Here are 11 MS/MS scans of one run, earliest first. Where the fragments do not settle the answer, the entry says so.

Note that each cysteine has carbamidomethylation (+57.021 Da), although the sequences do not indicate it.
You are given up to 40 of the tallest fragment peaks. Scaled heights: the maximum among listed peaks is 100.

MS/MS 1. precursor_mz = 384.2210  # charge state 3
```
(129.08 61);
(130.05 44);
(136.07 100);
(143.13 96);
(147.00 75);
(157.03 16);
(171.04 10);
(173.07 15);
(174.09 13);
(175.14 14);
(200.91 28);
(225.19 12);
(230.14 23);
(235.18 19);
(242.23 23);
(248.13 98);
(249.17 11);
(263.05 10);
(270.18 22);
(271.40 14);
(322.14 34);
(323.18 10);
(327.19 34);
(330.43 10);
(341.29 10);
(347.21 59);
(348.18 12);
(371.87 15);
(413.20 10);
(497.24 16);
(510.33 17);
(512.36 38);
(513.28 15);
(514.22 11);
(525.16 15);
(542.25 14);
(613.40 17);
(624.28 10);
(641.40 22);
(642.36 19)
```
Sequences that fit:
1) VK[+14.0157]VGNEYVTK 0.90
Annotated peaks:
m/z 136.07: immonium Y
m/z 248.13: y2
m/z 147.00: y1
m/z 129.08: y1-H2O
m/z 347.21: y3
m/z 512.36: b5
m/z 242.23: b2
m/z 230.14: y2-H2O
m/z 641.40: b6
m/z 510.33: y4
m/z 513.28: b5 isotope
m/z 225.19: b2-NH3
m/z 341.29: b3

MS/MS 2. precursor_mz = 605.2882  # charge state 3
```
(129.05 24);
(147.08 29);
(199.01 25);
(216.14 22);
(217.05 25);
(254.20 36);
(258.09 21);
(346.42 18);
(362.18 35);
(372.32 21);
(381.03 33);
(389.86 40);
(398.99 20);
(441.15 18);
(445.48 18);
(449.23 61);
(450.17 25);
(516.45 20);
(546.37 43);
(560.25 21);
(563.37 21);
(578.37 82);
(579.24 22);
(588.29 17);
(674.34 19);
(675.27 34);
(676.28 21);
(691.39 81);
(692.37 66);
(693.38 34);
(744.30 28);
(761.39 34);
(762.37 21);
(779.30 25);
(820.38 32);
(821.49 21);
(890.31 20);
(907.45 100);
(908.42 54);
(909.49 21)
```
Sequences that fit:
1) QK[+14.0157]YEESQSELESSQK 0.85
Annotated peaks:
m/z 907.45: y8 or b7
m/z 578.37: y5
m/z 691.39: y6
m/z 449.23: y4
m/z 254.20: b2-NH3
m/z 362.18: y3
m/z 761.39: b6-H2O or b13-H2O^2+
m/z 675.27: b5-NH3
m/z 820.38: y7
m/z 147.08: y1
m/z 779.30: b6
m/z 450.17: y4 isotope
m/z 129.05: y1-H2O or y2-H2O^2+
m/z 579.24: y5 isotope
m/z 821.49: y7 isotope
m/z 258.09: y2-NH3
m/z 560.25: y5-H2O
m/z 563.37: b4

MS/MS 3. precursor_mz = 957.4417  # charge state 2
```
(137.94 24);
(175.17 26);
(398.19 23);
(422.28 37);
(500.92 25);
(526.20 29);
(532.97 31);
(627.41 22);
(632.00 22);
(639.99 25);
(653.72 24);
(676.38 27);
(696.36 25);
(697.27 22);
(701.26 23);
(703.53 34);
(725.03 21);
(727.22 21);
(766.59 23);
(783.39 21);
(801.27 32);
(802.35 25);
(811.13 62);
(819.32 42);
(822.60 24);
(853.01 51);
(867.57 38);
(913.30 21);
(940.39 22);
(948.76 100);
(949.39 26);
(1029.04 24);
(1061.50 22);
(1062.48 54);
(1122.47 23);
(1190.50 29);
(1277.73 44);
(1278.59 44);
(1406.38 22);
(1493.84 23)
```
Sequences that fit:
1) YEESQSELESSQK[+14.0157]EAR 0.70
2) YEESQSELESSQKE[+14.0157]AR 0.10
Annotated peaks for the leading candidate:
m/z 948.76: precursor-H2O^2+
m/z 1277.73: y11
m/z 1278.59: y11 isotope
m/z 819.32: y7
m/z 422.28: b3
m/z 703.53: y12^2+
m/z 1190.50: y10
m/z 175.17: y1
m/z 949.39: b8-NH3
m/z 696.36: a6
m/z 1061.50: y9
m/z 627.41: y5-H2O

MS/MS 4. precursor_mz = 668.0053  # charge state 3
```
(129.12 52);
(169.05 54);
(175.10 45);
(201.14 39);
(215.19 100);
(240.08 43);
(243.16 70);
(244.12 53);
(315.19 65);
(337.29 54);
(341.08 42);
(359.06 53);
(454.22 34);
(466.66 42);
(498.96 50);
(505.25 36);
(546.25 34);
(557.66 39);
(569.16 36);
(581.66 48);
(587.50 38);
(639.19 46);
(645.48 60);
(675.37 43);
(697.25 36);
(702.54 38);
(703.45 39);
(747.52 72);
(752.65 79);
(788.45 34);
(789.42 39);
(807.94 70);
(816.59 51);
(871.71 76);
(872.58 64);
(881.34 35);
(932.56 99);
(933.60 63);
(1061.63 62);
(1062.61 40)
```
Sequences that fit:
1) LEQQVDDLEGSLEQEK[+14.0157]K 0.75
2) LEQQVDDLEGSLEQE[+14.0157]KK 0.10
Annotated peaks for the leading candidate:
m/z 215.19: a2
m/z 932.56: y8
m/z 752.65: y13^2+
m/z 243.16: b2
m/z 933.60: y8 isotope
m/z 1061.63: y9
m/z 645.48: y11^2+
m/z 129.12: y1-H2O
m/z 816.59: y14^2+
m/z 675.37: y5
m/z 466.66: y8^2+
m/z 1062.61: y9 isotope
m/z 788.45: y6
m/z 546.25: y4

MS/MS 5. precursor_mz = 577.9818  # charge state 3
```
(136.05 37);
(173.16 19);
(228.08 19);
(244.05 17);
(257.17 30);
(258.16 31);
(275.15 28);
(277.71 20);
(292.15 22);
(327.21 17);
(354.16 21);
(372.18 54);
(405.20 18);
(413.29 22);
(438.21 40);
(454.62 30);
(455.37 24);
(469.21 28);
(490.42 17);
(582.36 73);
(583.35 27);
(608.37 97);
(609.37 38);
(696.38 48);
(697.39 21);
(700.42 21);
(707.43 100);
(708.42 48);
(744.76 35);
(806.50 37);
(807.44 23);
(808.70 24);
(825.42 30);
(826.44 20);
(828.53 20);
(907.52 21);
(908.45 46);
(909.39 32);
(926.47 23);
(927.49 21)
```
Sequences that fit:
1) NK[+14.0157]DPLNETVVGLYQK 0.70
2) NKD[+14.0157]PLNETVVGLYQK 0.15
Annotated peaks for the leading candidate:
m/z 707.43: y6
m/z 608.37: y5
m/z 582.36: b5
m/z 372.18: b3
m/z 696.38: b6
m/z 708.42: y6 isotope
m/z 908.45: b8-H2O
m/z 438.21: y3
m/z 609.37: y5 isotope
m/z 136.05: immonium Y
m/z 806.50: y7
m/z 909.39: b8-H2O isotope
m/z 258.16: y2-NH3
m/z 825.42: b7
m/z 454.62: y8^2+ or b8-H2O^2+
m/z 257.17: b2
m/z 469.21: b4
m/z 275.15: y2
m/z 583.35: b5 isotope
m/z 926.47: b8
m/z 292.15: b5^2+
m/z 413.29: b7^2+
m/z 907.52: y8
m/z 697.39: b6 isotope
m/z 354.16: b3-H2O or y6^2+
m/z 826.44: b7 isotope

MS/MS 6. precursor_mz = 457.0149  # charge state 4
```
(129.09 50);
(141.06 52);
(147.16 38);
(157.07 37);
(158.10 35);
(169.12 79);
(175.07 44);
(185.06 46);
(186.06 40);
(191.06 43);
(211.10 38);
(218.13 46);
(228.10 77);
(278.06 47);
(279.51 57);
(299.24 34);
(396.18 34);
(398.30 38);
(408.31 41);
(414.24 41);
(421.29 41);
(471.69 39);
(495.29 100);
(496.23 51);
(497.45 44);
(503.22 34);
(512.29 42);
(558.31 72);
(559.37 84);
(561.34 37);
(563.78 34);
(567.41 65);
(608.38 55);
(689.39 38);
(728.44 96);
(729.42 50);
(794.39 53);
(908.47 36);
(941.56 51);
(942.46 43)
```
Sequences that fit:
1) INADIAGRPLPVISW[+3.9949]AK 0.90
Annotated peaks:
m/z 495.29: y4
m/z 228.10: b2
m/z 608.38: y5
m/z 129.09: y1-H2O
m/z 218.13: y2
m/z 408.31: y3
m/z 414.24: b4
m/z 147.16: y1
m/z 908.47: b9
m/z 396.18: b4-H2O
m/z 299.24: b3

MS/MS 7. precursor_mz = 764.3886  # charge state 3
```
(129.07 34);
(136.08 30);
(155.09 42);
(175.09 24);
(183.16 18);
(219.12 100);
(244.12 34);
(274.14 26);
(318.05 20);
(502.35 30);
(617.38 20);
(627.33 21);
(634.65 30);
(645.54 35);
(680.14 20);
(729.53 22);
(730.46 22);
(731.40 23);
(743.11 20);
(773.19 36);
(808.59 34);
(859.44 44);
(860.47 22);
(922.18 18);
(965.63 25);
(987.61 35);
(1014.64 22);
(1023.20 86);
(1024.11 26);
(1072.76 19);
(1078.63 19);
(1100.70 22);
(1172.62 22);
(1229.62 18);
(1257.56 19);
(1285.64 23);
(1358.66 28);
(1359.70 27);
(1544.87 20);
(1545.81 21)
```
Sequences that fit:
1) M[+15.9949]VN[+0.9840]SNLASVEELKEIDVEVR 0.65
2) M[+15.9949]VNSN[+0.9840]LASVEELKEIDVEVR 0.20
Annotated peaks for the leading candidate:
m/z 219.12: a2
m/z 1023.20: y18^2+
m/z 859.44: y7
m/z 773.19: y13^2+
m/z 987.61: y8
m/z 808.59: y14^2+
m/z 502.35: y4
m/z 1358.66: y11
m/z 1359.70: y11 isotope
m/z 274.14: y2
m/z 965.63: y17^2+
m/z 175.09: y1
m/z 860.47: y7 isotope
m/z 730.46: y6
m/z 1100.70: y9
m/z 729.53: y12^2+
m/z 1545.81: y13 isotope
m/z 617.38: y5
m/z 1544.87: y13
m/z 680.14: y11^2+
m/z 1072.76: y19^2+
m/z 1229.62: y10
m/z 922.18: y16^2+

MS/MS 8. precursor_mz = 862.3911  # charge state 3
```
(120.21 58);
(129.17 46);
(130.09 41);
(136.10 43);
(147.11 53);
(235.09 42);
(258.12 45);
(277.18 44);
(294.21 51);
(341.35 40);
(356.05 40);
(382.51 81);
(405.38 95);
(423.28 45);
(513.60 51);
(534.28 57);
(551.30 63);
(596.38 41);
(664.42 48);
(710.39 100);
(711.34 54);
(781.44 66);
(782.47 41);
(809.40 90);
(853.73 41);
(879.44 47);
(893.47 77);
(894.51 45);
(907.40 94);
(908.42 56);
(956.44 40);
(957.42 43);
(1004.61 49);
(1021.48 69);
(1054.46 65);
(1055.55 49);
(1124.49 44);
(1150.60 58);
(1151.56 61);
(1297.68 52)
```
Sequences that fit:
1) RAGGANS[+79.9663]NVFSM[+15.9949]FEQTQIQEFK 0.90
Annotated peaks:
m/z 710.39: b8-H3PO4
m/z 405.38: b9-H3PO4^2+
m/z 907.40: b9
m/z 809.40: b9-H3PO4
m/z 893.47: y7
m/z 1021.48: y8
m/z 1054.46: b10
m/z 551.30: y4
m/z 1150.60: y9
m/z 120.21: immonium F
m/z 908.42: b9 isotope
m/z 711.34: b8-H3PO4 isotope
m/z 147.11: y1
m/z 1297.68: y10
m/z 294.21: y2
m/z 1055.55: b10 isotope
m/z 664.42: y5
m/z 129.17: a1 or y1-H2O
m/z 423.28: y3
m/z 894.51: y7 isotope
m/z 956.44: b10-H3PO4

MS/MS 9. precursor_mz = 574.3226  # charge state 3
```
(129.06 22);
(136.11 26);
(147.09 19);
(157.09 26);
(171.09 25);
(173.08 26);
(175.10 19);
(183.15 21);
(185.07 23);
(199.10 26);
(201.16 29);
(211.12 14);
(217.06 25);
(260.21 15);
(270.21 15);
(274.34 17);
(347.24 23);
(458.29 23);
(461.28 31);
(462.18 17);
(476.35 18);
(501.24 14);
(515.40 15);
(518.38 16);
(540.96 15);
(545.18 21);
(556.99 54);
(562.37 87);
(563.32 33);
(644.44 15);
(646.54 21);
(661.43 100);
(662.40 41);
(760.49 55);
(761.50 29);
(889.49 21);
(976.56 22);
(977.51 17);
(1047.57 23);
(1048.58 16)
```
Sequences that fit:
1) LAW[+3.9949]TVVASEVVTNSLK 0.85
Annotated peaks:
m/z 661.43: y6
m/z 562.37: y5
m/z 760.49: y7
m/z 662.40: y6 isotope
m/z 563.32: y5 isotope
m/z 461.28: y4
m/z 761.50: y7 isotope
m/z 157.09: a2
m/z 458.29: b4-H2O
m/z 1047.57: y10
m/z 347.24: y3
m/z 185.07: b2
m/z 129.06: y1-H2O
m/z 976.56: y9
m/z 889.49: y8
m/z 147.09: y1
m/z 476.35: b4
m/z 977.51: y9 isotope
m/z 1048.58: y10 isotope
m/z 260.21: y2
m/z 644.44: y6-NH3
m/z 515.40: y10-H2O^2+

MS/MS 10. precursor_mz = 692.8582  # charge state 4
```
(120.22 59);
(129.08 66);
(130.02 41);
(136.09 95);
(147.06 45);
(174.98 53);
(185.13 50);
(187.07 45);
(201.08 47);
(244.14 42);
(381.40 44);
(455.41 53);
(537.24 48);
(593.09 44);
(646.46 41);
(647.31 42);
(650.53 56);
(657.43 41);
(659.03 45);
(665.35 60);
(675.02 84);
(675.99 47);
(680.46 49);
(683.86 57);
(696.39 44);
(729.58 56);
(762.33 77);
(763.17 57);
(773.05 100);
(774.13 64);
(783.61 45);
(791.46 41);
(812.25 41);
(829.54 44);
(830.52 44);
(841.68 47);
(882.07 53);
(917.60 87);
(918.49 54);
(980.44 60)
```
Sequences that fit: none found

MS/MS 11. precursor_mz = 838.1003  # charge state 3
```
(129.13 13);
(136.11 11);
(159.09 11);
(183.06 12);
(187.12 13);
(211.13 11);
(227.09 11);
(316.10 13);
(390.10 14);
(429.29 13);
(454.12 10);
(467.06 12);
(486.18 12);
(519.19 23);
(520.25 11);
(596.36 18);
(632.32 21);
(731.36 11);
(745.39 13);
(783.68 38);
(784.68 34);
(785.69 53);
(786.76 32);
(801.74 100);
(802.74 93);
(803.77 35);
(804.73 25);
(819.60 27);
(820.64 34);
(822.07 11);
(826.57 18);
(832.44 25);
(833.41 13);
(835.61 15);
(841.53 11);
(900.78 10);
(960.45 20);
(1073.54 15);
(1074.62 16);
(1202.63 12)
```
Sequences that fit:
1) AN[+0.9840]ELSSQLPLGAQELQSILEQDK 0.98
Annotated peaks:
m/z 832.44: y7
m/z 519.19: y4
m/z 632.32: y5
m/z 960.45: y8
m/z 1073.54: y9
m/z 390.10: y3
m/z 745.39: y6
m/z 833.41: y7 isotope
m/z 316.10: b3
m/z 129.13: y1-H2O
m/z 187.12: b2
m/z 429.29: b4
m/z 1202.63: y10
m/z 731.36: b7
m/z 520.25: y4 isotope
m/z 159.09: a2

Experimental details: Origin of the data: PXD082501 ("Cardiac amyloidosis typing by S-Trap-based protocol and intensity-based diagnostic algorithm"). This one is from Homo sapiens. Conditions of this sample: material: endomyocardial biopsy, amyloid-rich microdissected area; clinical group: cardiac amyloidosis; extract: S-Trap tryptic digest. The protease here was trypsin. Data were collected with HCD fragmentation on Orbitrap Fusion. Fragments were measured at unit resolution, so match them within 0.5 m/z.